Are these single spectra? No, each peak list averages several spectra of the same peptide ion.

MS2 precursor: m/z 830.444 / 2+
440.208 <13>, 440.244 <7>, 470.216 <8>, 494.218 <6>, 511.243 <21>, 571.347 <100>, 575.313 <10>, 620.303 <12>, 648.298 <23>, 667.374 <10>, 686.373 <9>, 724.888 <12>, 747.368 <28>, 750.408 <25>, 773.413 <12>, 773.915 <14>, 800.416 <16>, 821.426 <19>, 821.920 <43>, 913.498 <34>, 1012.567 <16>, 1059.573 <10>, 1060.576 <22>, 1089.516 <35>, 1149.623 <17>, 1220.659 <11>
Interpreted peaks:
| m/z | ion |
|---|---|
| 571.347 | y5 |
| 686.373 | y6 |
| 800.416 | y7 |
| 913.498 | y8 |
| 1012.567 | y9 |
| 1149.623 | y10 |
| 575.313 | y10²⁺ |
| 1220.659 | y11 |
| 667.374 | y12²⁺ |
| 724.888 | y13²⁺ |
| 773.413 | y14²⁺ |
| 440.208 | b4 |
| 511.243 | b5 |
| 648.298 | b6 |
| 747.368 | b7 |
| 1089.516 | b10 |
| 494.218 | b5-NH3 |
| 620.303 | a6 |
| 821.426 | precursor-H2O²⁺ |
| 821.920 | precursor-NH3²⁺ |
| 773.915 | y14²⁺ M+1 |
Sequences that fit:
1. NPDLAHVLNDPSVLR (99%)
Molecular formula: C72H118N22O23; Monoisotopic mass: 1658.8740 Da; Matched intensity: 87%; Order not shown by the fragments: P11-R15

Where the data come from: The analysed material came from Zea mays. The fragmentation method was CID.